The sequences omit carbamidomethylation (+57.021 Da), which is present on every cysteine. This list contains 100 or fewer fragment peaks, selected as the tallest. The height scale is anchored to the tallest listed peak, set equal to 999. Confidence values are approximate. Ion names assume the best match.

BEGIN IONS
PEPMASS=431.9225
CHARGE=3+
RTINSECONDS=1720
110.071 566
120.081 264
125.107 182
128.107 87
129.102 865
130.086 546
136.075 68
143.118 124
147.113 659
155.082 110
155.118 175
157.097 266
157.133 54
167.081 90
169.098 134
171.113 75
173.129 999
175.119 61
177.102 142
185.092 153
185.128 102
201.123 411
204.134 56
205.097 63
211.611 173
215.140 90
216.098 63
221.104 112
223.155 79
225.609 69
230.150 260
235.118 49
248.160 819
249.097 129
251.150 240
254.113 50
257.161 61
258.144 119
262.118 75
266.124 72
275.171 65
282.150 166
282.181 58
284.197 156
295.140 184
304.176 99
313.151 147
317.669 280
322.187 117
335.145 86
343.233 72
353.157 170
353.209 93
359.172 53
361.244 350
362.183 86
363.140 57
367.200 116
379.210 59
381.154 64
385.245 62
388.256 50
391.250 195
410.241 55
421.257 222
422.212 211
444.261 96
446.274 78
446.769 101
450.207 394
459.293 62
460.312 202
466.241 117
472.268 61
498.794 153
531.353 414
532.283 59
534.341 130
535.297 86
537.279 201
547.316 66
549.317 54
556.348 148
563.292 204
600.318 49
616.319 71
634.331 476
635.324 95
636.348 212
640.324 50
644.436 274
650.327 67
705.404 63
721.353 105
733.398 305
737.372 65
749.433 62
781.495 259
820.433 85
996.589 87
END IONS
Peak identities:
147.113 → y1 +K
248.160 → y2 +T
361.244 → y3 +L
460.312 → y4 +V
531.353 → y5 +A
644.436 → y6 +L
781.495 → y7 +H
391.250 → y7^2
996.589 → y9 +SQ
498.794 → y9^2
547.316 → y10^2 +P
201.123 → b2 +LS
650.327 → b6
129.102 → y1-18
130.086 → y1-17
230.150 → y2-18
343.233 → y3-18
446.274 → y8-18^2
446.769 → y8-17^2
367.200 → b4-18
173.129 → a2
284.197 → int(LAV)
295.140 → int(PSQ-18)
313.151 → int(PSQ)
322.187 → int(HLA)
335.145 → int(SQH-18)
353.157 → int(SQH)
379.210 → int(QHL)
385.245 → int(AVLT)
421.257 → int(HLAV)
450.207 → int(PSQH)
466.241 → int(SQHL)
563.292 → int(PSQHL)
634.331 → int(PSQHLA)
110.071 → imm(H)
Putative peptide: LSPSQHLAVLTK - 99%
Calculated monoisotopic mass: 1292.7452 Da | Precursor error: +0.3 ppm | Intensity explained: 59%
Likely interfering peptide: PGFGLQHPALQK, 3+, precursor 431.58. Ions: b2 155.082, y2 275.171, b4 359.172, y3 388.256, y4 459.293, y5 556.348, b6 600.318, b7 737.372

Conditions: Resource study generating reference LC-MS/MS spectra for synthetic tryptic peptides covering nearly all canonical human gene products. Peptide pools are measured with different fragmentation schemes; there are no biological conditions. Recorded for this sample: run type: standard. Peptide fragmentation: HCD. Sample: chemically synthesised peptides.